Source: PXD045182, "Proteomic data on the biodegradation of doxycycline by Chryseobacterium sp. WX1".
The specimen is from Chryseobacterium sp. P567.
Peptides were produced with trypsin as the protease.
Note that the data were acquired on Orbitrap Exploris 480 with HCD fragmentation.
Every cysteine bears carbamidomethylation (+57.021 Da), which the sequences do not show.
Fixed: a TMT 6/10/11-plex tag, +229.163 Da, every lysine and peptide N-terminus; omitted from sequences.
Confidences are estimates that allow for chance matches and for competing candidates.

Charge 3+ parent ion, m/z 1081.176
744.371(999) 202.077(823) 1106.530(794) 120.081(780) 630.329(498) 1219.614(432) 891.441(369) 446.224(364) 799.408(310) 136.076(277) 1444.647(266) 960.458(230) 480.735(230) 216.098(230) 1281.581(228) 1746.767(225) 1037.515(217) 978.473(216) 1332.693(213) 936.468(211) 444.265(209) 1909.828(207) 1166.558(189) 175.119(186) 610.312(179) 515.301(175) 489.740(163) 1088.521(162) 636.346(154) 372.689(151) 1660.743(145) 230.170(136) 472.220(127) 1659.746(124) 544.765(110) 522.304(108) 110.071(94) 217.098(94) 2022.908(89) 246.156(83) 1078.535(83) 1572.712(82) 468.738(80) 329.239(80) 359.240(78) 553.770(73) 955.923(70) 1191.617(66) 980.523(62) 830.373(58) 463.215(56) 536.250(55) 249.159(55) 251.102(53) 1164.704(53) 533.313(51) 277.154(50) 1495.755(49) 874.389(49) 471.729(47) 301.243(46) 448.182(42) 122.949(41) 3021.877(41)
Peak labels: imm. H (110.071); imm. F (120.081); imm. Y (136.076); y1 (175.119); internal SQ (216.098); tag ion (230.170); y2 (246.156); internal IY-CO (249.159); internal YS (251.102); internal IY (277.154); a1 (301.243); b1 (329.239); y3 (359.240); b2 (444.265); internal AN[+0.9840]NF (448.182); y7++ (468.738); b3 (515.301); y4 (522.304); b4 (630.329); y5 (636.346); b5 (744.371); y6 (799.408); y13++ (830.373); b6 (891.441); y7 (936.468); b7-H2O (960.458); b7 (978.473); y8 (1037.515); a8 (1078.535); b8-H2O (1088.521); b8 (1106.530); y9 (1166.558); a9 (1191.617); b9 (1219.614); y10 (1281.581); b10 (1332.693); y11 (1444.647); b11 (1495.755); y12 (1572.712); y13 (1659.746); y13 13C (1660.743); y14 (1746.767); y15 (1909.828); y16 (2022.908)
Ranked matches: {"VDAN[+0.9840]NFSQIIYSSQYDETHYNYLAR": "99%"}
Elemental formula: C142[13C]4H210N35[15N]O48
Calculated mass: 3240.5203 Da